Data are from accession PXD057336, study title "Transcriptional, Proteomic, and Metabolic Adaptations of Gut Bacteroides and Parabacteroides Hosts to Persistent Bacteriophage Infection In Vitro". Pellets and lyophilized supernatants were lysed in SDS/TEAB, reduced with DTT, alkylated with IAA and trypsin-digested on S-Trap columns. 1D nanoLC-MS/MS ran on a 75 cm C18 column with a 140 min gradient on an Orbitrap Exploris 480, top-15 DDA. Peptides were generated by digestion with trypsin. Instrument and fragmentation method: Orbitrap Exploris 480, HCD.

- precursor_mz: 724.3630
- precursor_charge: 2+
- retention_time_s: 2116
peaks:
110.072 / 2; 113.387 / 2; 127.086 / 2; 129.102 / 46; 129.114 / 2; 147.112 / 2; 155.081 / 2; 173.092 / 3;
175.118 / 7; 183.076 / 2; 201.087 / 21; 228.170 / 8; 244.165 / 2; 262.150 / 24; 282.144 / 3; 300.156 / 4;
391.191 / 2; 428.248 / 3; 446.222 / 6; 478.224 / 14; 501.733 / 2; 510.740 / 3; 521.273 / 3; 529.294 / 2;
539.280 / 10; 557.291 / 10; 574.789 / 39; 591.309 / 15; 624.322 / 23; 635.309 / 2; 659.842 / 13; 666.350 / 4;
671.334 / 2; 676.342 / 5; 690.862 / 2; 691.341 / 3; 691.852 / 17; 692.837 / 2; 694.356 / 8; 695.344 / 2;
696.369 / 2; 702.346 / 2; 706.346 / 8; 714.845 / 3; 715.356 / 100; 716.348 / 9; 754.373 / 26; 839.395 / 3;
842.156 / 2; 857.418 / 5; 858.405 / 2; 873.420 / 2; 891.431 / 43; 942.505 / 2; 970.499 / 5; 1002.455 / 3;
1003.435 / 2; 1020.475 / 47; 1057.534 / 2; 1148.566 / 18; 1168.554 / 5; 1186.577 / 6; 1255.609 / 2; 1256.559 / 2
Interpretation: EAVKEHYISESR (very strong, 99%)
PTMs: none
Formula: C62H98N18O22
Monoisotopic mass: 1446.7103 Da
Mass error: +0.8 ppm
Residues the ladder does not order: none
Explained peaks: {"110.07": "immonium H", "129.11": "immonium R", "173.09": "a2", "175.12": "y1", "183.08": "b2-H2O", "201.09": "b2", "228.17": "int(VK)", "262.15": "y2", "282.14": "b3-H2O", "300.16": "b3", "391.19": "y3", "428.25": "b4", "446.22": "y7^2", "478.22": "y4", "501.73": "y8-H2O^2", "510.74": "y8^2", "539.28": "b5-H2O", "557.29": "b5", "574.79": "y9^2", "591.31": "y5", "624.32": "y10^2", "659.84": "y11^2", "676.34": "b6-H2O", "694.36": "b6", "715.36": "precursor-H2O^2", "754.37": "y6", "839.40": "b7-H2O", "857.42": "b7", "873.42": "y7-H2O", "891.43": "y7", "942.51": "a8", "970.50": "b8", "1002.46": "y8-H2O", "1003.44": "y8-NH3", "1020.48": "y8", "1057.53": "b9", "1148.57": "y9", "1168.55": "b10-H2O", "1186.58": "b10", "1255.61": "b11-H2O"}